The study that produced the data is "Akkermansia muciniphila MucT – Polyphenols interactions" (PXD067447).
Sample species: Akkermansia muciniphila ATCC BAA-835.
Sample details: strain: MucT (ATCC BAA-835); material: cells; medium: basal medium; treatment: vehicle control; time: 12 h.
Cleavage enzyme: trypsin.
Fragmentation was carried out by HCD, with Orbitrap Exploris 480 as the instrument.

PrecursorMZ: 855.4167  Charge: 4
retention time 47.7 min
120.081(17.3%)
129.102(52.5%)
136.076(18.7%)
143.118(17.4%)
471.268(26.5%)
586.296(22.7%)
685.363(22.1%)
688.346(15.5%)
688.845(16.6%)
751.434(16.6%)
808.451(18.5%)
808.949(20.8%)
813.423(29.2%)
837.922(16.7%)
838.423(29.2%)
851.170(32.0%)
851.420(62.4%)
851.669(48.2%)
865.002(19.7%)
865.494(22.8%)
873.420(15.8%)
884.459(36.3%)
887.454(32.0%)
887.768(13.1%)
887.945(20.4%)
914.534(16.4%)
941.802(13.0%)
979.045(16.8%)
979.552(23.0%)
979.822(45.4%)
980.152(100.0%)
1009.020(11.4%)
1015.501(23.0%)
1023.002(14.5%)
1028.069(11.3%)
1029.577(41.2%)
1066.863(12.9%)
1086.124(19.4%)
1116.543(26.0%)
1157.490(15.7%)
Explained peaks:
* 120.081 = immonium F
* 136.076 = immonium Y
* 471.268 = y4
* 586.296 = y5
* 685.363 = y6
* 688.346 = y12++
* 688.845 = y12++ 13C
* 813.423 = y7
* 837.922 = y15++
* 838.423 = y15++ 13C
* 851.170 = precursor-NH3++++
* 851.420 = precursor-NH3++++ 13C
* 851.669 = precursor-NH3++++ 13C2
* 884.459 = y8
* 887.454 = y16++
* 1015.501 = y9
* 1116.543 = y10
* 1157.490 = b10
Putative peptide: ENAHQELGYDVFNKVIADMKTMAQVDQAPR
Conf.: 90%
PTMs: none | Mass error: -2.0 ppm | Backbone bonds with an ion: 11 of 29 | Protein's organism: Akkermansia muciniphila